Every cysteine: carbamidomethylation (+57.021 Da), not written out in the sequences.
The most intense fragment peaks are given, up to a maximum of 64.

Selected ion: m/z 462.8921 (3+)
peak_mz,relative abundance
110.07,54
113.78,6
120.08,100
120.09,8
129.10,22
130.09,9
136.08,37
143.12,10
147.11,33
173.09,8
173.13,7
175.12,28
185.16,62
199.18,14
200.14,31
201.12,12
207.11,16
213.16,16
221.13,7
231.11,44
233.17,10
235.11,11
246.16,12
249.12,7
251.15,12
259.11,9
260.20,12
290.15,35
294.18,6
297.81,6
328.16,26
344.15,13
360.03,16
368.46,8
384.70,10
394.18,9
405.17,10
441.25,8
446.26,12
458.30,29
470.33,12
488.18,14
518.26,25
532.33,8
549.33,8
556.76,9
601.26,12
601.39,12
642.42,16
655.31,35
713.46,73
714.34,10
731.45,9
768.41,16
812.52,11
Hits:
#1 QFDDILHIDDR (very high, 99%)
Molecular formula: C60H91N17O21; Monoisotopic mass: 1385.6575 Da; Mass error: -2.2 ppm; Bond coverage: 7 of 10; Residues the ladder does not order: Q1-D4
Fragment assignments:
| m/z | ion |
|---|---|
| 110.07 | imm H |
| 120.08 | imm F |
| 175.12 | y1 |
| 259.11 | b2-17 |
| 290.15 | y2 |
| 328.16 | y5^2+ |
| 344.15 | int. DDI |
| 384.70 | y6^2+ |
| 405.17 | y3 |
| 441.25 | y7^2+ |
| 488.18 | b4-18 |
| 518.26 | y4 |
| 601.26 | b5-18 |
| 655.31 | y5 |
| 714.34 | b6-18 |
| 768.41 | y6 |

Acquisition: The enzyme used for digestion was trypsin. Spectra were acquired by HCD fragmentation.